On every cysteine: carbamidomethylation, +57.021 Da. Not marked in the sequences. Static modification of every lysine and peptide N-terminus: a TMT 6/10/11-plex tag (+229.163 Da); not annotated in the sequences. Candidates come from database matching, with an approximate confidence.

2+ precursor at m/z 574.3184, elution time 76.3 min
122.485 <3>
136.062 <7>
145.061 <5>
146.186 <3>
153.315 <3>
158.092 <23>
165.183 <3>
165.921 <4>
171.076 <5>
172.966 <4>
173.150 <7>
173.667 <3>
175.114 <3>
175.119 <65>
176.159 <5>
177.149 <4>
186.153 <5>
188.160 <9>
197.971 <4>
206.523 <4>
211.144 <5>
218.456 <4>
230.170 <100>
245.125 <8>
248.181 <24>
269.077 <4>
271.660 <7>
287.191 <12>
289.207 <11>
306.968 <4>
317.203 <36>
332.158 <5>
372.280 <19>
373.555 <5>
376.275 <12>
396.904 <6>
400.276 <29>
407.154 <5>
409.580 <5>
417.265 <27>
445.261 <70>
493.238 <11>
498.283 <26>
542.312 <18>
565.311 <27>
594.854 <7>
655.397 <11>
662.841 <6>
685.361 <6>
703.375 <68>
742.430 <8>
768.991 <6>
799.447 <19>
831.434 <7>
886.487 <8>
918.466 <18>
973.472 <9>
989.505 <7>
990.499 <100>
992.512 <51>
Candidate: SQPLSGSSR
Confidence: near certain, 99%
Molecular formula: C44[13C]4H83N14[15N]O17
Mass error: +2.3 ppm
Share of listed intensity explained: 55%
Bond coverage: 8 of 8
Protein match: Tensin-1 (TNS1, Q9HBL0)
Protein positions: 871-879
Organism: Homo sapiens
Peptide ends: one end was not made by the enzyme
Ions assigned: 145.061: int(SG) | 158.092: y1-NH3 | 175.119: y1 | 211.144: int(PL) | 230.170: tag ion | 245.125: y2-NH3 | 289.207: a1 | 317.203: b1 | 332.158: y3-NH3 | 417.265: a2 | 445.261: b2 | 493.238: y5 | 542.312: b3 | 565.311: parent-H2O²⁺ | 655.397: b4 | 685.361: y7-H2O | 703.375: y7 | 742.430: b5 | 799.447: b6 | 831.434: y8 | 886.487: b7

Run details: This sample is of Homo sapiens origin. Experimental condition: material: lung tissue; clinical group: never-smoker lung adenocarcinoma without EGFR or ALK alteration; extract: tryptic peptides, high-pH reversed-phase fraction, global proteome; fraction: 7. Peptides were generated by digestion with trypsin. Instrument: Q Exactive, HCD.